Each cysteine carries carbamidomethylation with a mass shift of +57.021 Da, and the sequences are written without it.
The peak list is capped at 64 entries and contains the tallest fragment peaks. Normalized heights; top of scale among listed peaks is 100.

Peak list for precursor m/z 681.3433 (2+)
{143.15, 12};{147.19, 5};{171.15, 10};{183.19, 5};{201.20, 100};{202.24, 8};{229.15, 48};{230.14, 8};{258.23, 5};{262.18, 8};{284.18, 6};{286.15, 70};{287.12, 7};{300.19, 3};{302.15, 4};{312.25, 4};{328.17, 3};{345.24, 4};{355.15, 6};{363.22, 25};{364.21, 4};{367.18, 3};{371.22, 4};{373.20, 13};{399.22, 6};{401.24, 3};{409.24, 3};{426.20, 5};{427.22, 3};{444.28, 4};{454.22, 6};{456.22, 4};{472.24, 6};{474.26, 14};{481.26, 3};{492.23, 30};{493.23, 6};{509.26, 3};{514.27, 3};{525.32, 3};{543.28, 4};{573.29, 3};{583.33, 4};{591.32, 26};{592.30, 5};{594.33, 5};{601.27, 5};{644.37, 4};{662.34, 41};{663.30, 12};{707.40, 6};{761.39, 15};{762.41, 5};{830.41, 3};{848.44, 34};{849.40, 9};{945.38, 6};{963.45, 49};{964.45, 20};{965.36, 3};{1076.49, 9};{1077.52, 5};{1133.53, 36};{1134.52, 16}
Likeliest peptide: DLGLDSVAVETDK, 0.99
Modified residues: none; Error: -0.1 ppm; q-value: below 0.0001; Protein match: Dihydrolipoyl dehydrogenase (Tery_3171, Q10ZM5); Measured neutral mass: 1360.672 Da
Ion assignments: 147.19 [y1]; 262.18 [y2]; 363.22 [y3]; 492.23 [y4]; 591.32 [y5]; 662.34 [y6]; 761.39 [y7]; 848.44 [y8]; 963.45 [y9]; 1076.49 [y10]; 1133.53 [y11]; 229.15 [b2]; 286.15 [b3]; 399.22 [b4]; 514.27 [b5]; 601.27 [b6]; 345.24 [y3-H2O]; 474.26 [y4-H2O]; 644.37 [y6-H2O]; 830.41 [y8-H2O]; 945.38 [y9-H2O]; 583.33 [b6-H2O]; 201.20 [a2]; 258.23 [a3]; 371.22 [a4]; 364.21 [y3 iso1]; 493.23 [y4 iso1]; 592.30 [y5 iso1]; 663.30 [y6 iso1]; 762.41 [y7 iso1]; 849.40 [y8 iso1]; 964.45 [y9 iso1]; 1077.52 [y10 iso1]; 1134.52 [y11 iso1]

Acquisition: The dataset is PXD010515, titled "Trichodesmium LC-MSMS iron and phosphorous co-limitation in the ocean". Source organism: Trichodesmium erythraeum IMS101. Trichodesmium erythraeum IMS101 was grown under replete, iron-limited, phosphorus-limited and Fe/P co-limited conditions. Cell lines had been selected under 380 or 750 ppm CO2 for about 7 years. The study compares label-free proteomes across nutrient and CO2 treatments with three biological replicates each. Sample details: strain: IMS101. Peptides were produced with trypsin as the protease. Instrument = Orbitrap Fusion. Expect fragment mass errors of up to 0.5 m/z.